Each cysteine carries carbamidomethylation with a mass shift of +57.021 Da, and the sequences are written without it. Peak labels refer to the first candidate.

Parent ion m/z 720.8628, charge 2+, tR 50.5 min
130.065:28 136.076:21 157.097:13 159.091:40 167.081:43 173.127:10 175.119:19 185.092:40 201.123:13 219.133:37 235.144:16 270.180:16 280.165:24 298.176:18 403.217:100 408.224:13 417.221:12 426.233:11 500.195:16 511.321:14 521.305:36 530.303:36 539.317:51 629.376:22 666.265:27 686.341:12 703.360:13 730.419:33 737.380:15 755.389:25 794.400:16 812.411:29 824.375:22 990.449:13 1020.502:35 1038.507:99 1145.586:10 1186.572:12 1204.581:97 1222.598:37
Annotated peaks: 219.133 is y_2 +IS, 403.217 is y_4 +PS, 426.233 is b_5, 539.317 is b_6 +L, 755.389 is b_8 +SE, 812.411 is b_9 +G, 1038.507 is b_11 +PE, 1222.598 is b_13 +PS, 201.123 is y_2-H2O, 408.224 is b_5-H2O, 521.305 is b_6-H2O, 737.380 is b_8-H2O, 794.400 is b_9-H2O, 1020.502 is b_11-H2O, 1204.581 is b_13-H2O, 511.321 is a_6, 157.097 is int. PS-CO, 167.081 is int. PS-H2O, 185.092 is int. PS, 280.165 is int. PSI-H2O, 298.176 is int. PSI
Call: LTGPGLSEGPEPSIS, probable, 90%
Mods: none
Elemental formula: C62H101N15O24
Calculated monoisotopic mass: 1439.7144 Da
Mass error: -2.3 ppm
Backbone bonds with an ion: 6 of 14
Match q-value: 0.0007
Protein match: Marginal zone B- and B1-cell-specific protein (MZB1, Q8WU39)
Neutral mass: 1439.711 Da
Termini: one end was not made by the enzyme

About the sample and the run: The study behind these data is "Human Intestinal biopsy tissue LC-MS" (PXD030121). This sample is of Homo sapiens origin. The sample: material: colon biopsy tissue; clinical group: severe ulcerative colitis; treatment: none (no infliximab history). The peptides result from digestion with trypsin. Instrument: Orbitrap Exploris 480, HCD.